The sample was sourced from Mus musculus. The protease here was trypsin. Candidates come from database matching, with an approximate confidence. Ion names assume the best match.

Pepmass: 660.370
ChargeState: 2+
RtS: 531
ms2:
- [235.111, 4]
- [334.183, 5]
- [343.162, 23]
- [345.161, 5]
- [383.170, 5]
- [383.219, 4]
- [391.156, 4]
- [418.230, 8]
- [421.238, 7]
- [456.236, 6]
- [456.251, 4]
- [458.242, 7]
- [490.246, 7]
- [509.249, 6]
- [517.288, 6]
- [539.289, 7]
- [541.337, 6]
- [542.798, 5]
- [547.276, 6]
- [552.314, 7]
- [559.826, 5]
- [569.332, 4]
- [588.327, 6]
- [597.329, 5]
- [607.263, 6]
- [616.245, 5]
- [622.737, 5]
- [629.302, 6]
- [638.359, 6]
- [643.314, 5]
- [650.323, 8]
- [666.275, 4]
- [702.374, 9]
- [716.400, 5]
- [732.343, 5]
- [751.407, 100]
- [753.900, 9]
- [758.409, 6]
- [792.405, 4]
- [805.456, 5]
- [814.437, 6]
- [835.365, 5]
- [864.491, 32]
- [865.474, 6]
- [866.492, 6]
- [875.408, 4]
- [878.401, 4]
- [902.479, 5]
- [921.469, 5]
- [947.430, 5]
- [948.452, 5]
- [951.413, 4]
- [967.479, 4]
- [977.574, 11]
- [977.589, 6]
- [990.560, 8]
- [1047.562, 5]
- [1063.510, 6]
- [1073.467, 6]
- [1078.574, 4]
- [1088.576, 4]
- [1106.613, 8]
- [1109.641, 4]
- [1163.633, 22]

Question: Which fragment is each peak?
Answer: y4 (418.230); y5 +V (517.288); y7 +PH (751.407); y8 +L (864.491); y9 +L (977.574); y10 +E (1106.613); y11 +G (1163.633); b3 +[Carbamidomethyl]-VGE (343.162); b4 +L (456.251); b5 +L (569.332)

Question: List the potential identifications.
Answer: [Carbamidomethyl]-VGELLPHVSSPK, probability 85%